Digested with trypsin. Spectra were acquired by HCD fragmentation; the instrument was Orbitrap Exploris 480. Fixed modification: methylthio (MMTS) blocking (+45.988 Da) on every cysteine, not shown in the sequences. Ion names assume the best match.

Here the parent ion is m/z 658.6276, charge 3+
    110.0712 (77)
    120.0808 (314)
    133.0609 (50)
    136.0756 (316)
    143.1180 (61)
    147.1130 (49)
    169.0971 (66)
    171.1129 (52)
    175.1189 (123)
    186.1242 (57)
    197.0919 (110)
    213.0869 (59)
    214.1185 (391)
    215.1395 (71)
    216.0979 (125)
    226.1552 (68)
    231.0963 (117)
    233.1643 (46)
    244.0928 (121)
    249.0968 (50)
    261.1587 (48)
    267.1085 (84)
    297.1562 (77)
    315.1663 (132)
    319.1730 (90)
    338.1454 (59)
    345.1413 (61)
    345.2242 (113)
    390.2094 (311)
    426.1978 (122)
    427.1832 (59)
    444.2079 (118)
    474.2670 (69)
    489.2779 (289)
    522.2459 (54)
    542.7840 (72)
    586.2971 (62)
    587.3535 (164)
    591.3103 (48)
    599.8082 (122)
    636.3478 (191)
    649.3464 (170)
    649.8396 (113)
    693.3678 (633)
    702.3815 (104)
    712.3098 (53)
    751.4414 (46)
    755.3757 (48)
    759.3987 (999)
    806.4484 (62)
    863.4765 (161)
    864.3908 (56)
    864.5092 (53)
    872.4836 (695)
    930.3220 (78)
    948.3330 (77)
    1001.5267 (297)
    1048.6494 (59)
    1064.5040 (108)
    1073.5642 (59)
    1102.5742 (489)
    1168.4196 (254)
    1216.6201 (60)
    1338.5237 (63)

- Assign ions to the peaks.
  175.1189 -> y1, 319.1730 -> y3, 390.2094 -> y4, 489.2779 -> y5, 636.3478 -> y6, 693.3678 -> y7, 806.4484 -> y8, 863.4765 -> y9, 712.3098 -> b6, 948.3330 -> b8, 1168.4196 -> b10, 1338.5237 -> b12, 930.3220 -> b8-H2O, 216.0979 -> ASG internal, 315.1663 -> VASG internal, 110.0712 -> H immonium, 120.0808 -> F immonium, 136.0756 -> Y immonium

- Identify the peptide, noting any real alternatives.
  - MVEHSQCSYGLGFVASGR, high, 99%

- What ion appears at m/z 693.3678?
  m/z 693.3678 is assigned as y7, that is, the last 7 residues (GFVASGR), charge 1+.

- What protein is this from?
  Acyl-coenzyme A synthetase ACSM5, mitochondrial (Acsm5, Q6AYT9), residues 238 to 255; the same sequence is also encoded elsewhere (other genes: 1).

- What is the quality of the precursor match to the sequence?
  Compared with the calculated m/z (658.6271), the error amounts to +0.8 ppm.